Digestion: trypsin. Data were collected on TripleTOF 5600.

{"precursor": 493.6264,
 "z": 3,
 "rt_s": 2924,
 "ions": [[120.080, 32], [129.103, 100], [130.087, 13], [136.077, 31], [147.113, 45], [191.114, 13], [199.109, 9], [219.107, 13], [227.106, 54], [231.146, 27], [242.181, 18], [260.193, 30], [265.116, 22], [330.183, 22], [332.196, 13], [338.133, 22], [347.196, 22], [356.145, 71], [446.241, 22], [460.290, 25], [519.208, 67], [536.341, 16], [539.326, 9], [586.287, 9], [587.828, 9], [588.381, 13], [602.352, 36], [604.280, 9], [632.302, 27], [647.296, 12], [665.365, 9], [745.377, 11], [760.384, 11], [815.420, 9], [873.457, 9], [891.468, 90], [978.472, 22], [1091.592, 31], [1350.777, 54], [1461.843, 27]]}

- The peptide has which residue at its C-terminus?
  Lysine, i.e. K.

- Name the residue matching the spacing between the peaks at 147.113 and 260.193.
  The difference is 113.080, which corresponds to leucine or isoleucine (L/I), residue mass 113.084.

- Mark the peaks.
  129.103 is y1-H2O | 891.468 is y7 | 356.145 is internal PEE | 519.208 is internal PEEY | 1350.777 is y11 | 147.113 is y1 | 602.352 is y10++ | 120.080 is imm(F) | 136.077 is imm(Y) | 260.193 is y2 | 460.290 is b4 | 330.183 is b3-NH3 | 338.133 is internal PEE-H2O | 446.241 is y7++ | 536.341 is y4 | 130.087 is y1-NH3 | 332.196 is internal FAL | 588.381 is b5 | 745.377 is internal PEEYIL | 873.457 is y7-H2O

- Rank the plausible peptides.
  KFALKPEEYILK (prob. 99%)